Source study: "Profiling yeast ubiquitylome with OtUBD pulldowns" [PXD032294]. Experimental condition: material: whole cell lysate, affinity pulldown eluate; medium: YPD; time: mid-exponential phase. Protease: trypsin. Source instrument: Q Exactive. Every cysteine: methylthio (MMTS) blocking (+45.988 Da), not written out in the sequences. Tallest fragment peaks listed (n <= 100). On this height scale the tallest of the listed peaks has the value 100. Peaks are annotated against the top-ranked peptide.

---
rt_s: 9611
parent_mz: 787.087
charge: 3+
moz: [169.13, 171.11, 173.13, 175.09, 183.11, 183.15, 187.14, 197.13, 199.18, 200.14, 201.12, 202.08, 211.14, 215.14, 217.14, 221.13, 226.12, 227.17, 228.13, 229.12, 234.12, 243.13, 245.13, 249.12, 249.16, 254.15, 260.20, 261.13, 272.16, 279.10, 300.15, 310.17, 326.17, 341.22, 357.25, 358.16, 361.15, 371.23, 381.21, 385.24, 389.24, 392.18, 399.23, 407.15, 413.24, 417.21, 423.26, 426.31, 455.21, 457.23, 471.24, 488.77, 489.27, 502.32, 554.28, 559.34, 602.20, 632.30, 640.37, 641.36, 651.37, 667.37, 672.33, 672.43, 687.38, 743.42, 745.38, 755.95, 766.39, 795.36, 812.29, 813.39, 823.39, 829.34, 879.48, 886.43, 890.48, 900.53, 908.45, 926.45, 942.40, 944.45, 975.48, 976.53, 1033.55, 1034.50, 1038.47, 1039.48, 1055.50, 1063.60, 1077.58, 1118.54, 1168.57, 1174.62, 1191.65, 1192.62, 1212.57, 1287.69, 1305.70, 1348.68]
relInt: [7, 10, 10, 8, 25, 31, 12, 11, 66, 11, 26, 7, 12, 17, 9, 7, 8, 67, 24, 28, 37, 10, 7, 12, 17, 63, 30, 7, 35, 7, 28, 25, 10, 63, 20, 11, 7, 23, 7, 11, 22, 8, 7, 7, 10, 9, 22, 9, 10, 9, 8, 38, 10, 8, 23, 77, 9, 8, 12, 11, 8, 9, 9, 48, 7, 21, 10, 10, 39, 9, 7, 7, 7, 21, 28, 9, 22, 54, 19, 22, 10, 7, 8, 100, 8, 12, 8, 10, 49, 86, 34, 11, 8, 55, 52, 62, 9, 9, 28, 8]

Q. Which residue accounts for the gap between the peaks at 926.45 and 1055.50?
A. A gap of 129.05 fits glutamate (E), residue mass 129.04.

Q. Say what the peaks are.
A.
a2: 199.18
b2: 227.17
y2: 260.20
LGE internal: 300.15
b3: 341.22
y3-H2O: 371.23
y3: 389.24
YDI internal: 392.18
DILG internal: 399.23
QYD internal: 407.15
LGLE internal: 413.24
y4: 502.32
y5: 559.34
b6: 640.37
y6: 672.43
y8: 900.53
b9-H2O: 908.45
b9: 926.45
b10-NH3: 1038.47
b10-NH3 M+1: 1039.48
b10: 1055.50
y9: 1063.60
b11: 1168.57
y10-NH3: 1174.62
y10: 1191.65

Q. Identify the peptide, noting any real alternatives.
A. IINLGEGDNEIQYDILGLEIK
Reliability: 99%

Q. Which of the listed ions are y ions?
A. y2, y3, y4, y5, y6, y8, y9 and y10.

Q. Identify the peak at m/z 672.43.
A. The peak at m/z 672.43 comes from y6, that is, the last 6 residues (LGLEIK), charge 1+.

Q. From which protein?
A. Transposon Ty2-LR2 Gag-Pol polyprotein (TY2B-LR2, P0C2J5), residues 1469 to 1489; number of other genes with the same peptide: 6.